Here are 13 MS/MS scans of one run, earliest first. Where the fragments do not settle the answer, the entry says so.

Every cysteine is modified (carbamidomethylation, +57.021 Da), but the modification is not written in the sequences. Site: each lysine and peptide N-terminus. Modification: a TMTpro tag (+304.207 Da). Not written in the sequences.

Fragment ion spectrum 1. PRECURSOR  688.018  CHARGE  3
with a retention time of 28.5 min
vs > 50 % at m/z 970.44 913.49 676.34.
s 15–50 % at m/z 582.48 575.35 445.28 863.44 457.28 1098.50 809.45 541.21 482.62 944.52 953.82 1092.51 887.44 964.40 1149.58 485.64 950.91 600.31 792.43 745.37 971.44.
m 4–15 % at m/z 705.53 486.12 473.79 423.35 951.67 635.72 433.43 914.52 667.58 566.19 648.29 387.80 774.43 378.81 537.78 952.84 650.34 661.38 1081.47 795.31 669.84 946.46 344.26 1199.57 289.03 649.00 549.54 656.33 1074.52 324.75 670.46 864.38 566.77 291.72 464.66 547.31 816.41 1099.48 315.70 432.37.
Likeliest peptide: QNTGSATQGPAYHGVNR 99%
Peak identities: 289.03: y2; 291.72: y5^2; 432.37: b6^2; 445.28: y4; 457.28: y8^2; 485.64: y9^2; 537.78: b8-18^2; 547.31: b2; 575.35: b9^2; 582.48: y5; 600.31: y11^2; 635.72: y12^2; 648.29: b3; 650.34: b11-18^2; 670.46: y13-18^2; 745.37: y6; 774.43: b5-18; 792.43: b5; 809.45: b13^2; 816.41: y7; 863.44: b6; 864.38: b6 isotope; 887.44: b15^2; 913.49: y8; 914.52: y8 isotope; 944.52: b16^2; 946.46: b7-18; 964.40: b7; 970.44: y9; 971.44: y9 isotope; 1074.52: b8-18; 1081.47: y10-17; 1092.51: b8; 1098.50: y10; 1099.48: y10 isotope; 1149.58: b9; 1199.57: y11

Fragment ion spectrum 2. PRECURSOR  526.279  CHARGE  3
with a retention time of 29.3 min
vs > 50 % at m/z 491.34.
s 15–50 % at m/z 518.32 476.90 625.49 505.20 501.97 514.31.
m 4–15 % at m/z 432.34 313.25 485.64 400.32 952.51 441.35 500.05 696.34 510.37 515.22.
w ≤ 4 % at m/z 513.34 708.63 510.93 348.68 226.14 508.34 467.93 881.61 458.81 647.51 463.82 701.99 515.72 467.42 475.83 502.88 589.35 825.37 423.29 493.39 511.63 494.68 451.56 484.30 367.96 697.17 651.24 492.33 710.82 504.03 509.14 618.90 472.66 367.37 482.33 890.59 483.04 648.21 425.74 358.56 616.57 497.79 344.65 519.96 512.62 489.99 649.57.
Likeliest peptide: ASTSTEAPQPQR 90%
Peak identities: 313.25: y5^2; 348.68: y6^2; 400.32: y3; 432.34: b6-18^2; 441.35: b6^2; 463.82: y8^2; 467.93: b7-18^2; 476.90: b7^2; 510.37: y4-18; 625.49: y5; 696.34: y6; 697.17: y6 isotope; 701.99: b11^2; 881.61: b6; 952.51: b7

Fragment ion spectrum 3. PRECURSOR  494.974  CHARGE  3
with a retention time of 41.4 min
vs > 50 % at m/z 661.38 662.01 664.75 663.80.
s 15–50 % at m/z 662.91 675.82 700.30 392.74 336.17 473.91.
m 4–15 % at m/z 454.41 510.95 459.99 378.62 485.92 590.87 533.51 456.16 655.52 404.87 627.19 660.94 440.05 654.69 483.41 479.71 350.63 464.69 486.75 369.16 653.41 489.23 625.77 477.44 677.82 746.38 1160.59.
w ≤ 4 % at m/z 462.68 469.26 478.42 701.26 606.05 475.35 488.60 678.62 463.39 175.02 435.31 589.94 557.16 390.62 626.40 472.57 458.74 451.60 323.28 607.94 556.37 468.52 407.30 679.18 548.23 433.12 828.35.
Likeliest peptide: KAVLCQR 90%
Peak identities: 175.02: y1; 454.41: b3^2; 463.39: y3; 510.95: b4^2; 590.87: b5^2; 746.38: y6

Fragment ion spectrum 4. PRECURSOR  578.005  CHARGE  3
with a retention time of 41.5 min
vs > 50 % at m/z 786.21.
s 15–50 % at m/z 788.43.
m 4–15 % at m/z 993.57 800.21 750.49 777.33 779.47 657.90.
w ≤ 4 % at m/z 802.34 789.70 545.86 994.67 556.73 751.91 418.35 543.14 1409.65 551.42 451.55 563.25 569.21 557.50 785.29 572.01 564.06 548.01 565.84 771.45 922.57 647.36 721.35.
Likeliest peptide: LAGTYSGGNKR 90%
Peak identities: 657.90: y10^2; 779.47: b10^2; 922.57: y6; 993.57: b8-18; 994.67: b8-18 isotope

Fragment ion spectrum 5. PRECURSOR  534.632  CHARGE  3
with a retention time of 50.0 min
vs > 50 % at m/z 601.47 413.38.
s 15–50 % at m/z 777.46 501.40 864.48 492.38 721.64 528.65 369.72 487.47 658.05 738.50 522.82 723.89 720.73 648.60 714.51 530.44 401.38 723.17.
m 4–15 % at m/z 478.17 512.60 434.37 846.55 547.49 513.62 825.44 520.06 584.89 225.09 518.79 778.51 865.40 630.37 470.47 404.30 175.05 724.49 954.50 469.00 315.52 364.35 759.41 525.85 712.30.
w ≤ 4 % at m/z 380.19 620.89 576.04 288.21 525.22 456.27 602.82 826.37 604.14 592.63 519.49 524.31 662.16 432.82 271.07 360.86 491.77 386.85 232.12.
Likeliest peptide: ELTESHAEIIR 99%
Peak identities: 288.21: y2; 369.72: y6^2; 401.38: y3; 413.38: y7^2; 432.82: b5^2; 434.37: b1; 478.17: y8^2; 492.38: b6-18^2; 501.40: b6^2; 530.44: y4; 547.49: b2; 584.89: y10^2; 601.47: y5 or b8^2; 648.60: b3; 658.05: b9^2; 714.51: b10^2; 738.50: y6; 777.46: b4; 778.51: b4 isotope; 825.44: y7; 826.37: y7 isotope; 846.55: b5-18; 864.48: b5; 865.40: b5 isotope; 954.50: y8

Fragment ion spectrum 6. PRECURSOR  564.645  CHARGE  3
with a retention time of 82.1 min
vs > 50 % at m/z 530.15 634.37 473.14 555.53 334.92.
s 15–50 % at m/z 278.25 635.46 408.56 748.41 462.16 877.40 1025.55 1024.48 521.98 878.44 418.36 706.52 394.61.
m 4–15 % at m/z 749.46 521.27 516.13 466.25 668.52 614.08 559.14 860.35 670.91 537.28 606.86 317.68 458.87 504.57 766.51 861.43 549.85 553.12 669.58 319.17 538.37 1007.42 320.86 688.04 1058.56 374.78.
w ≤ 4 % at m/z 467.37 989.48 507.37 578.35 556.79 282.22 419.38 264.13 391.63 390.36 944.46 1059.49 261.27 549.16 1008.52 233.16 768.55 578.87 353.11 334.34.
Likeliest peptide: LHLFENPAFSGR 99%
Peak identities: 278.25: b2^2; 317.68: y6^2; 319.17: y3; 334.92: b3^2; 374.78: y7^2; 390.36: a1; 408.56: b4^2; 418.36: b1; 419.38: b1 isotope; 466.25: y4; 467.37: y4 isotope; 473.14: b5^2; 521.27: b6-17^2 or b6-18^2; 530.15: b6^2; 537.28: y5; 555.53: b2; 578.35: b7^2; 614.08: b8^2; 634.37: y6; 635.46: y6 isotope; 668.52: b3; 669.58: b3 isotope; 748.41: y7; 749.46: y7 isotope; 877.40: y8; 878.44: y8 isotope; 944.46: b5; 1024.48: y9; 1058.56: b6; 1059.49: b6 isotope

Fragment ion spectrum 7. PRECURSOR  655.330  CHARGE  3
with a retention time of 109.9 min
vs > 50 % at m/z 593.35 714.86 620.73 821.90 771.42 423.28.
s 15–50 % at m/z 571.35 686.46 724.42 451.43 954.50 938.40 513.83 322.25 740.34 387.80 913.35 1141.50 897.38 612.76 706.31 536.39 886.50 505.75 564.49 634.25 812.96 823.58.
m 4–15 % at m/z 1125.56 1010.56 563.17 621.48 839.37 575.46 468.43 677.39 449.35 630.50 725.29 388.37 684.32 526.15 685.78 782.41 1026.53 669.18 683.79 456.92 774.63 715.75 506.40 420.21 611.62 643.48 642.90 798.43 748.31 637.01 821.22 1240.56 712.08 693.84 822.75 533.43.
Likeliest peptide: YGQEDIDVM(ox)GLTFR 99%
Peak identities: 322.25: y2; 420.21: y7^2; 423.28: y3; 449.35: b5^2; 468.43: b1; 505.75: b6^2; 536.39: y4; 563.17: b7^2; 593.35: y5; 612.76: b8^2; 677.39: b9-18^2; 686.46: b9^2; 714.86: b10^2; 740.34: y6; 771.42: b11^2; 782.41: b4; 812.96: b12-18^2; 821.90: b12^2; 839.37: y7; 886.50: b13-18^2; 897.38: b5; 954.50: y8; 1010.56: b6; 1125.56: b7

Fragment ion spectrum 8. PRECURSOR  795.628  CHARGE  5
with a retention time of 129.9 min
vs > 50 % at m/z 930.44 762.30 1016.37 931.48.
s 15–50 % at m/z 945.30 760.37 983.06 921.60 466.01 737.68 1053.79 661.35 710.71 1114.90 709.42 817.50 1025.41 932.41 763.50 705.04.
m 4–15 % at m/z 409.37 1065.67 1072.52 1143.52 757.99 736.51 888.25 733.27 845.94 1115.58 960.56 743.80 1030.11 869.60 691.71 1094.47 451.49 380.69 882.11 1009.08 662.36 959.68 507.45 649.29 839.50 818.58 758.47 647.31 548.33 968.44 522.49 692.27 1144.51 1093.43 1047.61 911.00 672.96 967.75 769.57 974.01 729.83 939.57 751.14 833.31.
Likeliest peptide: VSGLVGPVNPAACRPAELLAQEAGVALVPWGCPGTR 60%
Peak identities: 548.33: b3; 647.31: y6; 661.35: b4; 662.36: b4 isotope; 760.37: b5; 817.50: b6; 818.58: b6 isotope; 833.31: y7; 930.44: y8; 931.48: y8 isotope; 1072.52: y31^3

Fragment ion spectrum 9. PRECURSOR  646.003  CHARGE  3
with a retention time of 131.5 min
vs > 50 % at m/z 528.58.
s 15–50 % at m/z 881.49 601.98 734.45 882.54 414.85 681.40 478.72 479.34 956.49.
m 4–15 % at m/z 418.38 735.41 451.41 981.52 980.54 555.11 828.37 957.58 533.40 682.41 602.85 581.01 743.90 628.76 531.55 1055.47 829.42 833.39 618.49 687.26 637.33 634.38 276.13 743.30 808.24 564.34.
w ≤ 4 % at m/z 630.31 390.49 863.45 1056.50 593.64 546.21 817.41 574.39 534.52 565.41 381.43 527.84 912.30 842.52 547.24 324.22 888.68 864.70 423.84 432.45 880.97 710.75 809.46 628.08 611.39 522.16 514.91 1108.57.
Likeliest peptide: DNFFQVFSPVFER 99%
Peak identities: 324.22: y5^2; 414.85: b4^2; 451.41: y3; 478.72: b5^2; 528.58: b6^2; 555.11: y9^2; 601.98: b7^2; 681.40: b3; 682.41: b3 isotope; 734.45: y6; 735.41: y6 isotope; 828.37: b4; 829.42: b4 isotope; 863.45: y7-18; 881.49: y7 or b12^2; 956.49: b5; 957.58: b5 isotope; 980.54: y8; 1108.57: y9

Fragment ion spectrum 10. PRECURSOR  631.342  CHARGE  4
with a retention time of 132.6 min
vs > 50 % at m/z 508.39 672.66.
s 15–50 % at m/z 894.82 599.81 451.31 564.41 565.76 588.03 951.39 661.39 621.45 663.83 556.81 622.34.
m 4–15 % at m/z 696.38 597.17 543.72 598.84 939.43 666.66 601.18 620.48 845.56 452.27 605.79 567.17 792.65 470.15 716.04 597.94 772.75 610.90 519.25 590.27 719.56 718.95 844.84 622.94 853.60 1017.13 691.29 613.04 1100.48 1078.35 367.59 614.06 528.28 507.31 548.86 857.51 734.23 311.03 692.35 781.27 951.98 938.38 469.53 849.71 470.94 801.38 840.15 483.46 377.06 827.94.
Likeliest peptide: YEVQDFQESMQVLLGK 99%
Peak identities: 451.31: y1; 452.27: y1 isotope; 508.39: y2; 590.27: y8^2; 597.17: b2; 621.45: y3; 672.66: b8^2; 696.38: b3; 716.04: b9^2; 718.95: y10^2; 781.27: b10^2; 792.65: y11^2; 845.56: b11^2; 894.82: b12^2; 939.43: b5; 951.39: b13^2

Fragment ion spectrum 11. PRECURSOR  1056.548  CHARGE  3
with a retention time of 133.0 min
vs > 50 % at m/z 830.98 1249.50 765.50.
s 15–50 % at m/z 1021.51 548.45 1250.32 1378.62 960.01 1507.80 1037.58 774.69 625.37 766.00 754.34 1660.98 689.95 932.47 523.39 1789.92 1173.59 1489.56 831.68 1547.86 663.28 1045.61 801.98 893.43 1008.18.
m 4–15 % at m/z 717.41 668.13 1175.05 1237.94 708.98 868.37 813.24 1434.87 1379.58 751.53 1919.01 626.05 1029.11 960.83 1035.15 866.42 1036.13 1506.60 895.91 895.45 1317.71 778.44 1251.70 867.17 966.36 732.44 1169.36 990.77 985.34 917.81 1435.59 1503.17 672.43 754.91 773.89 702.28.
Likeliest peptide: TGGVLSLIQCTLIEEPDGSDDDPK 99%
Peak identities: 548.45: y2; 625.37: y9^2; 663.28: y3; 689.95: y10^2; 732.44: b5; 754.34: y11^2; 765.50: b12-18^2; 774.69: b12^2; 778.44: y4; 801.98: y12-18^2; 830.98: b13^2; 893.43: y5; 895.91: b14^2; 917.81: y14^2; 932.47: b7; 960.01: b15^2; 1037.58: y7; 1045.61: b8; 1173.59: b9; 1175.05: y18^2; 1249.50: y9; 1250.32: y9 isotope; 1378.62: y10; 1379.58: y10 isotope; 1434.87: b11; 1489.56: y11-18; 1507.80: y11; 1547.86: b12; 1660.98: b13; 1789.92: b14; 1919.01: b15

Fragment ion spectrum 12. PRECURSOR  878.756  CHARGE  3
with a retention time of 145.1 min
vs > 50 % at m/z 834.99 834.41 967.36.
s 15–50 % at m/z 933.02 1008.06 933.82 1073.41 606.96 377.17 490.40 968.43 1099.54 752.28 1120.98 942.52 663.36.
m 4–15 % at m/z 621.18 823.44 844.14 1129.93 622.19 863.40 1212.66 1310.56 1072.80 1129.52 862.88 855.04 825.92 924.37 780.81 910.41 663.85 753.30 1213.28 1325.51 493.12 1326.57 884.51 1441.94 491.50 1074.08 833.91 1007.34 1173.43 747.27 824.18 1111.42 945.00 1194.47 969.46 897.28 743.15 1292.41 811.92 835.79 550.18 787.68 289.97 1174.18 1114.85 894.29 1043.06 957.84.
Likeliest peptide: GCFSDLDLIDNLGSAMMLSDR 99%
Peak identities: 289.97: y2; 377.17: y3; 490.40: y4; 491.50: y4 isotope; 606.96: b8^2; 621.18: y5; 663.36: b9^2; 752.28: y6; 753.30: y6 isotope; 823.44: y7; 825.92: y15^2; 834.41: b12^2; 863.40: b13^2; 910.41: y8; 933.02: b15-18^2; 967.36: y9; 968.43: y9 isotope; 1073.41: b17^2; 1099.54: b7; 1129.93: b18^2; 1212.66: b8; 1325.51: b9; 1326.57: b9 isotope

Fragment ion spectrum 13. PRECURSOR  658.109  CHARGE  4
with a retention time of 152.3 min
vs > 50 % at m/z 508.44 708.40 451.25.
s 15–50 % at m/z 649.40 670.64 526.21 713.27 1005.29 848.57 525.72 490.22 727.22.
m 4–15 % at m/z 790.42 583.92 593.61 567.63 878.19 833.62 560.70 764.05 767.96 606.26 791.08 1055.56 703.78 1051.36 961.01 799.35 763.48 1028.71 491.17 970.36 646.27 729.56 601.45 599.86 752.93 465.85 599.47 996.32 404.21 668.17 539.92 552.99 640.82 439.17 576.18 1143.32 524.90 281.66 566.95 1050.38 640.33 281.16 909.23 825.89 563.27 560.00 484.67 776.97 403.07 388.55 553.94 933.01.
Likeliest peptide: VSAGNDMACLTTDLLAALGK 99%
Peak identities: 404.21: b1; 451.25: y1; 508.44: y2; 552.99: y8^2; 601.45: b4-18; 713.27: b11^2; 763.48: y5 or b12^2; 790.42: y12^2; 848.57: b6; 1005.29: b17^2

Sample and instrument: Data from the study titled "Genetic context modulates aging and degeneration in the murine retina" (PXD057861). Organism(s): Mus musculus. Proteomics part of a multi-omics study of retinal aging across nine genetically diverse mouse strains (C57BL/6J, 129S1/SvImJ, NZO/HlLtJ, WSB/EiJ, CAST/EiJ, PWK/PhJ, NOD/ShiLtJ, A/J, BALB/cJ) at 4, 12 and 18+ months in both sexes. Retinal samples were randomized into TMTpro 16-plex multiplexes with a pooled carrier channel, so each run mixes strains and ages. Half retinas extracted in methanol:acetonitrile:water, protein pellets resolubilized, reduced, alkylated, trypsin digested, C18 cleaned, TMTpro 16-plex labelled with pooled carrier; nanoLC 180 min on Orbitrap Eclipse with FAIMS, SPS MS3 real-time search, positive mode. Recorded for this sample: material: retina; mixed conditions: nine mouse strains at 4, 12 and 18 months, both sexes, plus pooled carrier channel. Proteins were digested with trypsin. The instrument was Orbitrap Eclipse, and the fragmentation method was CID. Expect fragment mass errors of up to 0.5 m/z.